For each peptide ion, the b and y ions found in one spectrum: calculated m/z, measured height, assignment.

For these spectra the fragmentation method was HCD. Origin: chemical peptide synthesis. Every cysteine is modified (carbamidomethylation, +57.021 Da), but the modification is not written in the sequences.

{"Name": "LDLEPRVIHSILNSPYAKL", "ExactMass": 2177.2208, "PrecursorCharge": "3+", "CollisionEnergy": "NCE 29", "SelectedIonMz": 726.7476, "mass": [132.10, 229.12, 260.20, 331.23, 342.20, 537.31, 580.82, 591.35, 637.37, 678.38, 693.91, 727.92, 750.93, 792.43, 794.45, 823.47, 854.50, 905.51, 919.02, 924.50, 936.55, 960.02, 975.56, 1018.59, 1033.08, 1073.61, 1105.63, 1160.64], "h": [43, 34, 73, 20, 16, 50, 100, 32, 43, 14, 30, 73, 32, 36, 59, 16, 48, 59, 16, 27, 41, 52, 27, 16, 23, 16, 27, 11], "ion": ["y1", "b2", "y2", "y3", "b3", "b9(2+)", "b10(2+)", "y5", "b11(2+)", "y6", "b12(2+)", "y13(2+)", "b13(2+)", "y7", "b14(2+)", "b7", "y15(2+)", "y8", "y16(2+)", "b16(2+)", "b8", "b17(2+)", "y17(2+)", "y9", "y18(2+)", "b9", "y10", "b10"]}

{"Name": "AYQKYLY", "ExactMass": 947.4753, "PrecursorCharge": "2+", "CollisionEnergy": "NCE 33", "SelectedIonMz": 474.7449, "mass": [182.08, 235.11, 295.17, 363.17, 439.23, 458.23, 491.26, 586.32, 654.32, 714.38, 767.41], "h": [100, 19, 13, 13, 3, 2, 7, 25, 29, 19, 12], "ion": ["y1", "b2", "y2", "b3", "y6(2+)", "y3", "b4", "y4", "b5", "y5", "b6"]}

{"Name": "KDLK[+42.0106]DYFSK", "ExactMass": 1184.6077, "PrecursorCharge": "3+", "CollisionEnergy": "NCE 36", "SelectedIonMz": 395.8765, "mass": [147.11, 234.14, 244.13, 321.68, 357.21, 381.21, 544.28, 642.35, 659.30, 805.41], "h": [53, 100, 21, 9, 19, 57, 30, 13, 51, 4], "ion": ["y1", "y2", "b2", "b5(2+)", "b3", "y3", "y4", "b5", "y5", "b6"]}

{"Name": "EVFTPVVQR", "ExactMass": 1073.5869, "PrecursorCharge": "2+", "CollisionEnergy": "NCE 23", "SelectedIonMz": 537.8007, "mass": [175.12, 229.12, 299.69, 303.18, 350.21, 376.19, 402.25, 423.75, 477.23, 501.31, 598.37, 699.41, 846.48], "h": [2, 27, 33, 6, 11, 10, 7, 8, 10, 3, 100, 19, 30], "ion": ["y1", "b2", "y5(2+)", "y2", "y6(2+)", "b3", "y3", "y7(2+)", "b4", "y4", "y5", "y6", "y7"]}

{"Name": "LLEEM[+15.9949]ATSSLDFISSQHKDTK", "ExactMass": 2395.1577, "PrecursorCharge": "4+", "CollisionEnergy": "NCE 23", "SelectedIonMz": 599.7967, "mass": [147.11, 227.18, 248.16, 356.22, 397.54, 435.89, 465.74, 473.58, 485.26, 502.59, 522.28, 531.60, 565.28, 595.81, 628.34, 632.30, 637.98, 653.33, 703.33, 709.87, 717.01, 724.00, 753.38, 796.90, 804.38, 843.43, 847.42, 882.94, 891.41, 930.46, 953.45, 978.44], "h": [7, 38, 24, 2, 5, 2, 14, 5, 7, 5, 21, 10, 7, 93, 10, 17, 5, 100, 19, 31, 5, 7, 57, 100, 7, 7, 24, 12, 2, 7, 2, 5], "ion": ["y1", "b2", "y2", "b3", "y10(3+)", "y11(3+)", "y8(2+)", "y12(3+)", "b4", "y13(3+)", "y9(2+)", "y14(3+)", "y15(3+)", "y10(2+)", "y5", "b5", "y17(3+)", "y11(2+)", "b6", "y12(2+)", "b19(3+)", "y19(3+)", "y13(2+)", "y14(2+)", "b7", "y7", "y15(2+)", "y16(2+)", "b8", "y8", "b17(2+)", "b9"]}

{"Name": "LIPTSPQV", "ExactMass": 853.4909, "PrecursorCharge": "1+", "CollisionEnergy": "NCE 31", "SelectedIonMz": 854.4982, "mass": [227.18, 246.14, 343.20, 430.23, 512.31, 628.33, 741.41], "h": [3, 7, 100, 23, 2, 61, 2], "ion": ["b2", "y2", "y3", "y4", "b5", "y6", "y7"]}

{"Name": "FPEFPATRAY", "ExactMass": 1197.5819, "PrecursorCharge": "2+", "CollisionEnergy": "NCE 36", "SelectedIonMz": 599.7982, "mass": [182.08, 245.13, 339.68, 374.17, 409.22, 413.22, 510.27, 521.24, 526.26, 581.30, 678.36, 825.43, 954.47, 1051.52], "h": [2, 13, 9, 20, 7, 2, 4, 2, 1, 10, 100, 46, 33, 8], "ion": ["y1", "b2", "y6(2+)", "b3", "y3", "y7(2+)", "y4", "b4", "y9(2+)", "y5", "y6", "y7", "y8", "y9"]}

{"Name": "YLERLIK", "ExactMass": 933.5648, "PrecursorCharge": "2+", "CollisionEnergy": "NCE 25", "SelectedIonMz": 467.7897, "mass": [147.11, 260.20, 277.15, 338.19, 373.28, 386.26, 406.20, 529.38, 562.30, 658.42, 675.38, 771.51, 788.47], "h": [53, 10, 23, 11, 1, 18, 4, 15, 9, 94, 41, 39, 100], "ion": ["y1", "y2", "b2", "b5(2+)", "y3", "y6(2+)", "b3", "y4", "b4", "y5", "b5", "y6", "b6"]}

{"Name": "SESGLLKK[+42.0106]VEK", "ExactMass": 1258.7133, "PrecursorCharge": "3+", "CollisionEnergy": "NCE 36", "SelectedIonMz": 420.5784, "mass": [147.11, 217.08, 276.16, 337.22, 375.22, 393.76, 478.81, 522.33, 545.33, 673.42, 786.51, 899.59, 956.61], "h": [55, 62, 29, 9, 52, 36, 19, 14, 7, 100, 75, 8, 5], "ion": ["y1", "b2", "y2", "y5(2+)", "y3", "y6(2+)", "y8(2+)", "y9(2+)", "y4", "y5", "y6", "y7", "y8"]}